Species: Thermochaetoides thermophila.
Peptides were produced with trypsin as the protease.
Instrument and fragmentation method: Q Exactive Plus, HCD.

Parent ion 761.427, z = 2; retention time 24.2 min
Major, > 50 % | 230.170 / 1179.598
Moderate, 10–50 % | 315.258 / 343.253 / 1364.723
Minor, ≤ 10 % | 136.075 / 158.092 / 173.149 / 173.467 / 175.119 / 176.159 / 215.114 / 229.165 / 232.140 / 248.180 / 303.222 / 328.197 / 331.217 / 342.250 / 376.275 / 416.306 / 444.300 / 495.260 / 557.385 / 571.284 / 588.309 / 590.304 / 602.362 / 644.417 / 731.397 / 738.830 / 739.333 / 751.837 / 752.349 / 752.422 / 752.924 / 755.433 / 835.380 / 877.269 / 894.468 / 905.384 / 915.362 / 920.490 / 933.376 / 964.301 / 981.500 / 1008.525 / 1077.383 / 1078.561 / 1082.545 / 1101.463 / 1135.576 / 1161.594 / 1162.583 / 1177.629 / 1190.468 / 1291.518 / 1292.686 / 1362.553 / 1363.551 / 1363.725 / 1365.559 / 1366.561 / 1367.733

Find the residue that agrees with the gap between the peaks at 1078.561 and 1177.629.
The residue mass of valine (V) is 99.068, which matches the gap of 99.068.

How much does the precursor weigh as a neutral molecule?
Evaluating 2 × (m/z − 1.00728) gives 1520.839 Da.

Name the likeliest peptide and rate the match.
* (+229.16)-IPTSYESAVLGR | 99%

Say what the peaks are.
  1179.598 y11+
  230.170 whole tag
  343.253 b1+
  315.258 a1+
  175.119 y1+
  602.362 y6+
  1078.561 b8+
  1082.545 y10+
  981.500 y9+
  1177.629 b9+
  752.924 prec-H2O++ 13C
  1161.594 y11-H2O+
  752.422 prec-H2O++
  158.092 y1-NH3+
  1162.583 y11-NH3+
  215.114 y2-NH3+
  731.397 y7+
  232.140 y2+
  894.468 y8+
  920.490 b6+
  328.197 y3-NH3+
  136.075 imm. Y
  590.304 y11++

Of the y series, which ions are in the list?
y1, y2, y6, y7, y8, y9, y10 and y11.

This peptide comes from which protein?
CREG-like beta-barrel domain-containing protein (CTHT_0012700, G0S185, Chaetomium thermophilum), residues 31 to 42.